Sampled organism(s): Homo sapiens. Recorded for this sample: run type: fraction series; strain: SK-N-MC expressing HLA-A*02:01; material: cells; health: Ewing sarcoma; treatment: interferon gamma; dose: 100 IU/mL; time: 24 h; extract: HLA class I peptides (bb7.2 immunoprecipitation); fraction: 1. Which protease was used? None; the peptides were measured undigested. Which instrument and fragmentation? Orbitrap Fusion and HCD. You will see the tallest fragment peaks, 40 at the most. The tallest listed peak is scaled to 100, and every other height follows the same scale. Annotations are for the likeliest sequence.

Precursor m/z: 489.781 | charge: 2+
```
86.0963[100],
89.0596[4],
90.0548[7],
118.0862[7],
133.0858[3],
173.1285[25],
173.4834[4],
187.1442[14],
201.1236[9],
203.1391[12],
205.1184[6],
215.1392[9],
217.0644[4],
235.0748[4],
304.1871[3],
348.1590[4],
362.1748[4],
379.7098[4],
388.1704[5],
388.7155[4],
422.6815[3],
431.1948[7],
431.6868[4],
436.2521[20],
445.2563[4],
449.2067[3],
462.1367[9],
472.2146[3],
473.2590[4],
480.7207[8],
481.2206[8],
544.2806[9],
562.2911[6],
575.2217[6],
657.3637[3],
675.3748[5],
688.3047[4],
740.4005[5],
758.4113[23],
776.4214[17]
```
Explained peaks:
m/z 86.0963: immonium L/I
m/z 90.0548: y1
m/z 173.1285: internal-SI-CO
m/z 187.1442: a2
m/z 201.1236: internal-SI
m/z 203.1391: y2
m/z 215.1392: b2
m/z 217.0644: internal-M[Oxidation]S-H2O
m/z 235.0748: internal-M[Oxidation]S
m/z 304.1871: y3
m/z 348.1590: internal-LM[Oxidation]S
m/z 362.1748: b3
m/z 431.1948: b4-H2O
m/z 449.2067: b4
m/z 544.2806: b5-H2O
m/z 562.2911: b5
m/z 657.3637: b6-H2O
m/z 675.3748: b6
m/z 758.4113: b7-H2O
m/z 776.4214: b7
Possible sequences:
- TLM[Oxidation]SILTIA: very high
Mods: oxidation on M3
From protein: Antigen peptide transporter 1 (TAP1, Q03518)
Species: Homo sapiens
Neutral mass: 977.547 Da
Residues whose order the peaks leave open: T1-L2